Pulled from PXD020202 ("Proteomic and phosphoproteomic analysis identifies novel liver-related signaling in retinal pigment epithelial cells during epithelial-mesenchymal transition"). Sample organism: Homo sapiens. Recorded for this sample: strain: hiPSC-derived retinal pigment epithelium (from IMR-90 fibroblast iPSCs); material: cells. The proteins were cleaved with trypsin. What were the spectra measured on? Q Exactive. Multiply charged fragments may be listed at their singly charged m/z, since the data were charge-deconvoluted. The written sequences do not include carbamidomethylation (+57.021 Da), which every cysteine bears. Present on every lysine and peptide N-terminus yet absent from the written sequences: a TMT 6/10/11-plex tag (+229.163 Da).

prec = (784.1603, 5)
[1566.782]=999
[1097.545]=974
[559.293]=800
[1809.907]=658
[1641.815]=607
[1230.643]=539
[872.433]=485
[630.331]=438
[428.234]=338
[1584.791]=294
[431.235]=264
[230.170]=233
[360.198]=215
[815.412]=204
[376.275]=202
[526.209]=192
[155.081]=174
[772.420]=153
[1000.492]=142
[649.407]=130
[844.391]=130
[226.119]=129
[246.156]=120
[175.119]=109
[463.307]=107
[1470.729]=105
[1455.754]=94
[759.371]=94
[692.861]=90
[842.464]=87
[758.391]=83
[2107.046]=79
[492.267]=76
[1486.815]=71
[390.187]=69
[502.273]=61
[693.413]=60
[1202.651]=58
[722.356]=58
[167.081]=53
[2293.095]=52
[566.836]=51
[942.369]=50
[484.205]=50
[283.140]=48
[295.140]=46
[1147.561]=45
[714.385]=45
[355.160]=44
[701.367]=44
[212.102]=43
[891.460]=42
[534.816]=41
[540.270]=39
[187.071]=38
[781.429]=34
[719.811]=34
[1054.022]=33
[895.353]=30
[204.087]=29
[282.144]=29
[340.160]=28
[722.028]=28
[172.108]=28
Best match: ES(+79.97)PRPLQLPGAEGPAIS(+79.97)DGEEGGGEPGAGGGAAGAAGAGR [99%]
Modified residues: phosphorylation on S2 and phosphorylation on S17
Molecular formula: C153[13C]4H253N48[15N]O64P2
Calculated monoisotopic mass: 3915.7629 Da
Precursor mass error: +0.6 ppm
Matched intensity: 83%
Source protein: La-related protein 1 (LARP1, Q6PKG0)
Fragment annotation:
* 1566.782 = b12-H2O
* 1097.545 = y15
* 559.293 = y7
* 1809.907 = b15
* 1641.815 = b13
* 1230.643 = b8
* 872.433 = y12
* 630.331 = y8
* 428.234 = b2-H3PO4
* 1584.791 = b12
* 431.235 = y5
* 230.170 = cleaved tag
* 360.198 = y4
* 815.412 = y11
* 526.209 = b2
* 155.081 = int(PG)
* 772.420 = b13-H3PO4^2
* 1000.492 = y14
* 226.119 = int(PGA)
* 175.119 = y1
* 1455.754 = b11
* 692.861 = b10^2
* 758.391 = y10
* 2107.046 = b18-H3PO4
* 1486.815 = b12-H3PO4
* 390.187 = b4^2
* 502.273 = y6
* 1202.651 = a8
* 2293.095 = b20-H3PO4
* 566.836 = b8-H3PO4^2
* 283.140 = int(PGAG)
* 355.160 = int(PGAE)
* 701.367 = y9
* 187.071 = int(EG)
* 1054.022 = b18-H3PO4^2
* 340.160 = int(PGAGG)